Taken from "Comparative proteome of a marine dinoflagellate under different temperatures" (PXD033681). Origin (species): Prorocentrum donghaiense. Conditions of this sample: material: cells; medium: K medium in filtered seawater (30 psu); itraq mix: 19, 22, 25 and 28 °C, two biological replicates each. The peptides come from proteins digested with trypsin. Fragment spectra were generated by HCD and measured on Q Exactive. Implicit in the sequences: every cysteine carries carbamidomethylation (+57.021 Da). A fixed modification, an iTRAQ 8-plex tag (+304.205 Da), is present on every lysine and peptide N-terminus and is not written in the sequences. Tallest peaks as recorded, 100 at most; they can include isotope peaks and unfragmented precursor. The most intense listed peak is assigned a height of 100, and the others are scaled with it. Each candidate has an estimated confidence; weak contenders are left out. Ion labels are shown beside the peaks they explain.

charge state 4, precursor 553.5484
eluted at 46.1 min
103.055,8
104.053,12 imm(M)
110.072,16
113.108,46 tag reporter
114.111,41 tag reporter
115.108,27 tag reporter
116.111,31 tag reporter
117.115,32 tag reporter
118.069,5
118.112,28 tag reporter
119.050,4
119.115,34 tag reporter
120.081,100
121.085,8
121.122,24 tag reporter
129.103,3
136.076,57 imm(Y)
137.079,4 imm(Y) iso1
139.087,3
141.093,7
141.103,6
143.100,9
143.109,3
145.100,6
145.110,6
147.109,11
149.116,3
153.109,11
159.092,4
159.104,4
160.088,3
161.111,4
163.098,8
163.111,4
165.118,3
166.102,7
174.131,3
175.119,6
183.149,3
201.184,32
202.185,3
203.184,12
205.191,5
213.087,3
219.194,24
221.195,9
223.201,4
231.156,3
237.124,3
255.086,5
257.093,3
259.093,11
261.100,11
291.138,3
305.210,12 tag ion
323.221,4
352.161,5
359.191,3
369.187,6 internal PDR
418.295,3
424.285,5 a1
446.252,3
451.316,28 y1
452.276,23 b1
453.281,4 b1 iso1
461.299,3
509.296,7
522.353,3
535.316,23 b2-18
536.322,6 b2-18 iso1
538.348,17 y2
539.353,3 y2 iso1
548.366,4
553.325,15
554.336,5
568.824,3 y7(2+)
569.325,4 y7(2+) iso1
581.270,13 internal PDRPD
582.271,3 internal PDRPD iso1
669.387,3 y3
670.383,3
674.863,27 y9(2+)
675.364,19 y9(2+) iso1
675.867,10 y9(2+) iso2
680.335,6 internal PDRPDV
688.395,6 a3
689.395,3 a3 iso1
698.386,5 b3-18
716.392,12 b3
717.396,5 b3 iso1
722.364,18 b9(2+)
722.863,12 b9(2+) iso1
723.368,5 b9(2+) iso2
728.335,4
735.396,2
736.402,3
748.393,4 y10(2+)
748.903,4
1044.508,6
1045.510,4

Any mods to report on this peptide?
No, none.

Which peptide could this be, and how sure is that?
- FTYFPDRPDVMSK: almost certain, 99%

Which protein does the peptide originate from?
Aminopeptidase N (PCOR1329_LOCUS81230, A0ABN9XZG9, Prorocentrum cordatum), residues 143 to 155.

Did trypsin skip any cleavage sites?
The peptide contains none.

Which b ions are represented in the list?
b1, b3 and b9.

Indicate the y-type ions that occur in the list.
y1, y2, y3, y7, y9 and y10.